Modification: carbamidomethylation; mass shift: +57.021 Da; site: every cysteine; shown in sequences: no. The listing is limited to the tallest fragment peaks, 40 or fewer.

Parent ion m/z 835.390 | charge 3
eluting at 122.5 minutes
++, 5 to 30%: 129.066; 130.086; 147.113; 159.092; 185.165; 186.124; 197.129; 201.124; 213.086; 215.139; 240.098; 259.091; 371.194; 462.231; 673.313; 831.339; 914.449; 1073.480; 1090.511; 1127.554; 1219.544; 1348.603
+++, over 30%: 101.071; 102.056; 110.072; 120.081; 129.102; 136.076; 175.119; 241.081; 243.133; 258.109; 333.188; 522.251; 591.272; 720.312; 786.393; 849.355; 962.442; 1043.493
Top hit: (carb)-KMQQNIQELEEQLEEEESAR, 99%
Mods: carbamylation on the N-terminus
Molecular formula: C101H166N30O42S
Intensity explained: 62%
Backbone bonds with an ion: 12 of 19
Species: Homo sapiens
Neutral mass: 2503.148 Da
Annotation: 175.119 y1+; 333.188 y3+; 462.231 y4+; 591.272 y5+; 720.312 y6+; 849.355 y7+; 962.442 y8+; 1219.544 y10+; 673.313 b5+; 786.393 b6+; 914.449 b7+; 1043.493 b8+; 522.251 b8++; 1073.480 y9-NH3+; 215.139 int EL-CO; 240.098 int QE-H2O; 241.081 int EE-H2O; 243.133 int EL; 258.109 int QE; 259.091 int EE; 371.194 int IQE; 101.071 imm(Q); 102.056 imm(E)

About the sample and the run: Organism(s): Homo sapiens. Sample details: material: peripheral blood mononuclear cells; treatment: inflammatory stimulation; extract: cytoplasmic protein fraction; method: Q Exactive, shotgun LC-MS/MS. The proteins had been digested by trypsin. Tandem mass spectra were obtained by HCD.